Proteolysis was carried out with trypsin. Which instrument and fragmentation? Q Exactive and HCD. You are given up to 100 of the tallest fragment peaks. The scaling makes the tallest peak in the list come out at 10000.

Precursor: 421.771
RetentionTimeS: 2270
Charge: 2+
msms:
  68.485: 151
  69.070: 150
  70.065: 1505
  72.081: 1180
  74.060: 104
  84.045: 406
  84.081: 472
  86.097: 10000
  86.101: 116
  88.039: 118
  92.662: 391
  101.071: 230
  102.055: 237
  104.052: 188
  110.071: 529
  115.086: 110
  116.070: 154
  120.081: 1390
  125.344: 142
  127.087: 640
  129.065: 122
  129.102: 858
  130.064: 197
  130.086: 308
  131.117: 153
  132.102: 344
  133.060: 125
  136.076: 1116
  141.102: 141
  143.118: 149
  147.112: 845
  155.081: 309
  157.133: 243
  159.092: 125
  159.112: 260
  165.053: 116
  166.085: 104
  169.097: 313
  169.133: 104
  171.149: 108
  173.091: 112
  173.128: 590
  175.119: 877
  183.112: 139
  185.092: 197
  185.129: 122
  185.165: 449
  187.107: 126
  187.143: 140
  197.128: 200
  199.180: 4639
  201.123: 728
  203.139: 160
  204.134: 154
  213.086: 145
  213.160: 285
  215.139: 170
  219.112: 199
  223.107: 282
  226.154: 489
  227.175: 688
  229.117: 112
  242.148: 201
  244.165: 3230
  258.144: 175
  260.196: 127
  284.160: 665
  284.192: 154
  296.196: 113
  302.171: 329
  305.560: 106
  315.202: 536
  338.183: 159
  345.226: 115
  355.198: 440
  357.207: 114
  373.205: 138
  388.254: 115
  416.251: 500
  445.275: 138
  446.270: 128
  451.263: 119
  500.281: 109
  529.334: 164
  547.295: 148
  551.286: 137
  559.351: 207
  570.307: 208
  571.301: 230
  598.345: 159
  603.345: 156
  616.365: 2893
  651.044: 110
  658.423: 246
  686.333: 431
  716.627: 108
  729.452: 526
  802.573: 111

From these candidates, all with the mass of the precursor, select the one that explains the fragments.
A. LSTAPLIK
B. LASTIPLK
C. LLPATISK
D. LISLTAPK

Candidate D. Ion matches (b and y): 6 for A, 6 for B, 4 for C and 8 for D.

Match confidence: 0.99
Fragment annotation: immonium P 70.065; immonium T 74.060; immonium K-NH3 84.081; immonium L/I 86.097; y1-H2O 129.102; y1-NH3 130.086; int. AP-CO 141.102; y1 147.112; int. TA-H2O 155.081; int. AP 169.097; int. TA 173.091; int. IS-CO 173.128; int. IS-H2O 183.112; int. LT-CO 187.143; int. LT-H2O 197.128; a2 199.180; int. IS 201.123; int. LT 215.139; y2-H2O 226.154; b2 227.175; y2 244.165; int. SLT-H2O 284.160; b3-H2O 296.196; int. SLT 302.171; y3 315.202; int. SLTA 373.205; y4 416.251; y5 529.334; y6 616.365; y7 729.452